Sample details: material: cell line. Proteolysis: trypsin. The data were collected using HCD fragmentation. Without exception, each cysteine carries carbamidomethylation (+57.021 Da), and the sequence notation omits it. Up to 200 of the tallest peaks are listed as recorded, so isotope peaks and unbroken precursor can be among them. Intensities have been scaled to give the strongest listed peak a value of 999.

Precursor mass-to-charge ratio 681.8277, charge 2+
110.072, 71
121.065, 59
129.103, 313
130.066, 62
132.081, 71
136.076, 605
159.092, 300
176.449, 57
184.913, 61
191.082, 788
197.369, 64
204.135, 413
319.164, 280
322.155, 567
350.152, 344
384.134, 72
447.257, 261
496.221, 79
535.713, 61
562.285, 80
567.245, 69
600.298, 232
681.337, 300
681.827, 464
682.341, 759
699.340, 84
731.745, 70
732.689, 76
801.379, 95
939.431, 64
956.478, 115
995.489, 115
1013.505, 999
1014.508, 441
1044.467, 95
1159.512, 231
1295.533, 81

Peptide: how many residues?
12 amino acid residues.

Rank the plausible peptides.
YWGSGLHDKN[Deamidated]GK (near certain, 99%)

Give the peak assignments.
y10: 1013.505
imm. Y: 136.076
a2: 322.155
prec^2: 681.827
y10 iso1: 1014.508
y2: 204.135
b2: 350.152
y1-18: 129.103
imm. W: 159.092
y3: 319.164
y4: 447.257
y11^2: 600.298
b10: 1159.512
y10-18: 995.489
y9: 956.478
b7: 801.379
y6: 699.340
y5: 562.285
internal HDKN[Deamidated]: 496.221
imm. H: 110.072

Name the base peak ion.
m/z 1013.505 is identified as y10, representing the last 10 residues (GSGLHDKNGK), charge 1+.

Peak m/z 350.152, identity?
m/z 350.152, ion b2, the first 2 residues (YW), charge 1+.

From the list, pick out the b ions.
b2, b7 and b10.

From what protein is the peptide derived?
Serine/threonine-protein kinase VRK1 (VRK1, Q99986), residues 113 to 124.